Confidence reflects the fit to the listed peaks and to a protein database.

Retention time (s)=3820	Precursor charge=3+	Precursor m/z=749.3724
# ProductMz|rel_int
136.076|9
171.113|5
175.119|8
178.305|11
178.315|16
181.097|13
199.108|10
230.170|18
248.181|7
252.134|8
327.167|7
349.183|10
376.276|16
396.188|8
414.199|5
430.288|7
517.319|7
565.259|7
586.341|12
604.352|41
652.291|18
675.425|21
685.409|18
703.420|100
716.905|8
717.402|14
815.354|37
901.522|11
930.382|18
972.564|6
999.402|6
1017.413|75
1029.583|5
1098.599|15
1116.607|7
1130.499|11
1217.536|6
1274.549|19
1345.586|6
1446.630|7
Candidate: [TMT6plex]-LSSSVPTAGSISDYSSESSR
Reliability: firm, 99%
Calculated mass: 2245.0913 Da
Precursor error: +1.8 ppm
Explained intensity: 86%
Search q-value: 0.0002
Organism: Arabidopsis thaliana
Precursor neutral mass: 2245.095 Da
Order not shown by the fragments: L1-S2, S16-E17
Marked peaks: 175.12 y_1, 349.18 y_3, 565.26 y_5, 652.29 y_6, 815.35 y_7, 930.38 y_8, 1017.41 y_9, 1130.50 y_10, 1217.54 y_11, 1274.55 y_12, 1345.59 y_13, 1446.63 y_14, 430.29 b_2, 517.32 b_3, 604.35 b_4, 703.42 b_5, 901.52 b_7, 972.56 b_8, 1029.58 b_9, 1116.61 b_10, 999.40 y_9-H2O, 586.34 b_4-H2O, 685.41 b_5-H2O, 1098.60 b_10-H2O, 675.43 a_5, 171.11 int. PT-CO, 181.10 int. PT-H2O, 199.11 int. PT, 327.17 int. PTAG, 414.20 int. PTAGS, 136.08 imm Y, 230.17 whole tag

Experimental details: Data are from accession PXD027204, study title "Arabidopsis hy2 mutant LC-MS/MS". The sample originates from Arabidopsis thaliana. Experimental condition: strain: Col-4; material: seedlings; genotype: wild type; medium: half-strength Murashige and Skoog, 1% sucrose, agar; fraction: 5. The proteins were cleaved with trypsin. Note that the data were acquired on Orbitrap Fusion Lumos with HCD fragmentation.